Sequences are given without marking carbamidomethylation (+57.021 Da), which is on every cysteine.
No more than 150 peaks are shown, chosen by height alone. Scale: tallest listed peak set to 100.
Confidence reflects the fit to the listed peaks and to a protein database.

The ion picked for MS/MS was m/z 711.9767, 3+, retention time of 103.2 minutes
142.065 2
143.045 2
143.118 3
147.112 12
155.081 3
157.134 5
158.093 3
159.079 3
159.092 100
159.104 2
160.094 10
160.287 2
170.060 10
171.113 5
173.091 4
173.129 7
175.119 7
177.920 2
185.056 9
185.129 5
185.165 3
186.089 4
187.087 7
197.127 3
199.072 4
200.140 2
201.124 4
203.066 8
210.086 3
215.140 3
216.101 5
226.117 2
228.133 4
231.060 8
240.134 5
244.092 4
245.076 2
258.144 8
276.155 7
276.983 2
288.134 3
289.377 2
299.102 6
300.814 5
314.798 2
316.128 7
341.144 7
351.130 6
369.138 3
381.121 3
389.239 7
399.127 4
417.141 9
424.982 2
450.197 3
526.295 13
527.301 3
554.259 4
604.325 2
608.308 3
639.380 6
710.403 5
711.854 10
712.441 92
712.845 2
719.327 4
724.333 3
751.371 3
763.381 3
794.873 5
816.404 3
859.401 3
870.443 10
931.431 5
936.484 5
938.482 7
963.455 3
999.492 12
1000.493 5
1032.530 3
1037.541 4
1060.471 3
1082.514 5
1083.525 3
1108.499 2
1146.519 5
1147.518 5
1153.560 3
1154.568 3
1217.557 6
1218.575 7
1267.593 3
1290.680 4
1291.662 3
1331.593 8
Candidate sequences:
1. DDWESGLNAM(ox)ECALHLEK - very high, 99%
Theoretical neutral mass: 2132.9143 Da
Mass error: -2.8 ppm
Explained intensity: 47%
Bond coverage: 14 of 17
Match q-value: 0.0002
Stretches of unproven order: G6-L7, C12-A13
Labelled peaks:
147.112  y_1
276.155  y_2
389.239  y_3
526.295  y_4
639.380  y_5
870.443  y_7
999.492  y_8
1146.519  y_9
1217.557  y_10
1331.593  y_11
751.371  y_13++
794.873  y_14++
859.401  y_15++
231.060  b_2
417.141  b_3
258.144  y_2-H2O
1153.560  y_10-CH4SO
399.127  b_3-H2O
203.066  a_2
143.118  int. GL-CO
157.134  int. AL-CO
171.113  int. GL
185.129  int. AL
200.140  int. LN-CO
228.133  int. LN
288.134  int. WE-CO
316.128  int. WE
159.092  imm W
160.094  imm W 13C
527.301  y_4 13C
1000.493  y_8 13C
1147.518  y_9 13C
1154.568  y_10-CH4SO 13C

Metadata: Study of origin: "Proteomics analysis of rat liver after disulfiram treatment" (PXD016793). The sample originates from Rattus norvegicus. Recorded for this sample: strain: Sprague-Dawley; material: liver; treatment: none (standard diet alone); dose: 0 mg/kg body weight; medium: standard diet; time: 12 weeks. Digestion of the proteins employed trypsin. Spectra were recorded on Q Exactive using HCD fragmentation.